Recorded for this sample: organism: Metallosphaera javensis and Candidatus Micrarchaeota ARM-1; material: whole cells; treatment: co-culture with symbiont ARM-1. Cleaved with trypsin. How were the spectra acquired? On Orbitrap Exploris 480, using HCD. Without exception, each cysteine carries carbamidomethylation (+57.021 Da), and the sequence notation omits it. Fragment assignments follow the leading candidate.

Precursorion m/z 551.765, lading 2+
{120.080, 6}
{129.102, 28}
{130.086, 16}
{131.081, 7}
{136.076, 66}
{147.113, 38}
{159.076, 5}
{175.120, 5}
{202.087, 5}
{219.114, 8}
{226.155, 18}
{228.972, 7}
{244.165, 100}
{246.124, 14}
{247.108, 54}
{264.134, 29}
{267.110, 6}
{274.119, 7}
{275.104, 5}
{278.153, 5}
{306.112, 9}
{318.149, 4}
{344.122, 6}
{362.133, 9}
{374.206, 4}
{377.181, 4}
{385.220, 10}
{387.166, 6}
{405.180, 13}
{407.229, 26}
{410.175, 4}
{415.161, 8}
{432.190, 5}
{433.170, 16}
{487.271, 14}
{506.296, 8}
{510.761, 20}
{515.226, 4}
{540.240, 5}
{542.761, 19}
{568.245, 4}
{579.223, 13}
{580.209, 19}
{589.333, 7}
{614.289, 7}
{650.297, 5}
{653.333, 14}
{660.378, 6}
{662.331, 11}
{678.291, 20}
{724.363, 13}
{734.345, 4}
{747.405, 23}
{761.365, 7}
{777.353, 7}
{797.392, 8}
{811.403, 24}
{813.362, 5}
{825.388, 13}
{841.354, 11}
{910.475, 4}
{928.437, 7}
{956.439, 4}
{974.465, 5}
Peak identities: 147.11 [y1+ +K], 244.17 [y2+ +P], 407.23 [y3+ +Y], 506.30 [y4+ +V], 653.33 [y5+ +M(+15.99)], 724.36 [y6+ +A], 811.40 [y7+ +S], 974.47 [y8+ +Y], 129.10 [y1-H2O+], 130.09 [y1-NH3+], 226.16 [y2-H2O+], 589.33 [y5-CH4SO+], 747.41 [y7-CH4SO+], 274.12 [b2-H2O+], 275.10 [b2-NH3+], 362.13 [b3-NH3+], 432.19 [b4-H2O+], 433.17 [b4-NH3+], 579.22 [b5-H2O+], 580.21 [b5-NH3+], 678.29 [b6-H2O+], 841.35 [b7-H2O+], 264.13 [a2+], 542.76 [prec-H2O++], 131.08 [internal SA-CO], 159.08 [internal SA], 306.11 [internal SAM(+15.99)], 318.15 [internal AM(+15.99)V], 405.18 [internal SAM(+15.99)V], 410.18 [internal M(+15.99)VY], 136.08 [immonium Y]
Best hit: QYSAM(+15.99)VYPK
Estimated confidence: 0.99
Formula: C50H75N11O15S
Calculated mass: 1101.5165 Da
Cleavages seen: 8 of 8
Neutral mass: 1101.515 Da